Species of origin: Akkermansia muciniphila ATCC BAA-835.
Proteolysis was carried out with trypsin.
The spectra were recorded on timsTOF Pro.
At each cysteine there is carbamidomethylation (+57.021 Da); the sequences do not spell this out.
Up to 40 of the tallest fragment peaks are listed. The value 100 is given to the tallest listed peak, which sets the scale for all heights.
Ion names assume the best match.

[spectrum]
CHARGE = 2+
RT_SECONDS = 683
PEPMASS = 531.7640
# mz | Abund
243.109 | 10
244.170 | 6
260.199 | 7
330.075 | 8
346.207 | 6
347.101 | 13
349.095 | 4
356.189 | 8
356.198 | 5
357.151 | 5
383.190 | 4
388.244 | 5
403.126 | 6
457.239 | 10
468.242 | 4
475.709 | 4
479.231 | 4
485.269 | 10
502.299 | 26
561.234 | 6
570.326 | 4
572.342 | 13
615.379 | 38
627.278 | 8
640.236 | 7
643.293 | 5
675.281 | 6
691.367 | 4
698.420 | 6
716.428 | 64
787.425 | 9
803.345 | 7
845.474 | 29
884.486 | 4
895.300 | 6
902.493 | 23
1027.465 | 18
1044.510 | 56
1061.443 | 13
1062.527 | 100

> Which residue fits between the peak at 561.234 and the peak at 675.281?
Measured gap 114.047 versus residue mass 114.043: a match to asparagine (N).

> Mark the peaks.
243.11 is NQ internal | 260.20 is y2 | 347.10 is b3 | 457.24 is TLNQ internal | 485.27 is y4-17 | 502.30 is y4 | 561.23 is b5 | 615.38 is y5 | 675.28 is b6 | 698.42 is y6-18 | 716.43 is y6 | 803.35 is b7 | 845.47 is y7 | 884.49 is y8-18 | 902.49 is y8 | 1062.53 is precursor

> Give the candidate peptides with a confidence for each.
CGETLNQIK
Confidence: 99%

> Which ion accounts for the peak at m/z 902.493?
That's y8 at m/z 902.493, in other words the last 8 residues (GETLNQIK), charge 1+.

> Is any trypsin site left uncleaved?
Count: 0.

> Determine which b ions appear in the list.
b3, b5, b6 and b7.